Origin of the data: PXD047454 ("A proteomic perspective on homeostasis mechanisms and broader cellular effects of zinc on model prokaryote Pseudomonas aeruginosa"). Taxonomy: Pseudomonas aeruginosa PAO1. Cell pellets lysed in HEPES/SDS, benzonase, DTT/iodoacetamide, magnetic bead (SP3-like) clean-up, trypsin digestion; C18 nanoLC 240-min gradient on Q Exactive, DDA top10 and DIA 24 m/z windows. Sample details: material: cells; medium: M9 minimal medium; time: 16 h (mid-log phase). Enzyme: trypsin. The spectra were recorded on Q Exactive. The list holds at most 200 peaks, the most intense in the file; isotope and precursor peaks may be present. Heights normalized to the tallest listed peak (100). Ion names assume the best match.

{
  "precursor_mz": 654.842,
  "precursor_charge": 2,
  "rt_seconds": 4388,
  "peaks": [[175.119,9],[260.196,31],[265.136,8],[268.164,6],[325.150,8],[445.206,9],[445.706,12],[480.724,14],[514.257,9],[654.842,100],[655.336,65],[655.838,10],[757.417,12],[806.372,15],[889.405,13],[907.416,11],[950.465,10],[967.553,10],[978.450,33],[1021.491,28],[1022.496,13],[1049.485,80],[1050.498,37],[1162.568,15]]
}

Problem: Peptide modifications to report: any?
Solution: No, there is none to report.

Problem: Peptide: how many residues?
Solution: Residue count: 11.

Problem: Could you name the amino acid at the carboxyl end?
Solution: It is lysine (K).

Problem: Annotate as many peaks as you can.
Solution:
mz,ion
260.196,y2 +LK
514.257,b4
806.372,b6 +YE
907.416,b7 +T
978.450,b8 +A
1049.485,b9 +A
1162.568,b10 +L
1021.491,y9-H2O
889.405,b7-H2O
445.206,b7-H2O++
480.724,b8-H2O++
654.842,prec++
1022.496,y9-H2O iso1

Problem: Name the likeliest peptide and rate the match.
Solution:
1. RLDEYETAALK | 99%